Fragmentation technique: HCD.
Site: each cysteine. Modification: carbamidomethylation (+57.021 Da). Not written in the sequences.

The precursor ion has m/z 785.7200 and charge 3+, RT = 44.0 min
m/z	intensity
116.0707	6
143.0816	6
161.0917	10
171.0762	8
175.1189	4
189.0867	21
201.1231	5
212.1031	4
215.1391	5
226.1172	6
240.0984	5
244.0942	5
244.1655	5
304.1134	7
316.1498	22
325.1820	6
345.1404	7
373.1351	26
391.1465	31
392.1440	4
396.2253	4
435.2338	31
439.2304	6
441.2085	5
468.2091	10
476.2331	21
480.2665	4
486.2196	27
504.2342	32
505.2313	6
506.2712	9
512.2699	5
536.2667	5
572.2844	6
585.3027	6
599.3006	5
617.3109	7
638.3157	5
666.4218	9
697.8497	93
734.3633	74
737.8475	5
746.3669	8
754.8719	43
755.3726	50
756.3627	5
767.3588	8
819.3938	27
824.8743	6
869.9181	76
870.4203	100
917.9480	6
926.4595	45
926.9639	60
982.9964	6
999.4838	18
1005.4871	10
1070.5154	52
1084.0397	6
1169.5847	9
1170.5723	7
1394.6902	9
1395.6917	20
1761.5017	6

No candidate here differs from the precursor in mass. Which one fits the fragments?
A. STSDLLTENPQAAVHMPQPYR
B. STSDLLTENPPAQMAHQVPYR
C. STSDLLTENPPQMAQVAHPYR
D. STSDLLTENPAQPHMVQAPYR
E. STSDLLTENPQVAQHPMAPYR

Select E (STSDLLTENPQVAQHPMAPYR). Matches (b and y ions) = 16 for A, 14 for B, 15 for C, 16 for D and 20 for E.

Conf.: 0.99
Peak assignments: 175.1189 y1, 435.2338 y3, 506.2712 y4, 734.3633 y6, 999.4838 y8, 1070.5154 y9, 1169.5847 y10, 585.3027 y10++, 1394.6902 y12, 697.8497 y12++, 754.8719 y13++, 819.3938 y14++, 869.9181 y15++, 926.4595 y16++, 982.9964 y17++, 1084.0397 y19++, 189.0867 b2, 391.1465 b4, 504.2342 b5, 617.3109 b6, 746.3669 y13-NH3++, 917.9480 y16-NH3++, 171.0762 b2-H2O, 373.1351 b4-H2O, 486.2196 b5-H2O, 599.3006 b6-H2O, 161.0917 a2, 476.2331 a5, 212.1031 int. NP, 215.1391 int. LT, 226.1172 int. PQ, 244.0942 int. EN, 304.1134 int. TSD, 316.1498 int. SDL, 345.1404 int. TEN, 396.2253 int. PQVA, 439.2304 int. NPQV, 755.3726 y13++ iso1, 870.4203 y15++ iso1, 926.9639 y16++ iso1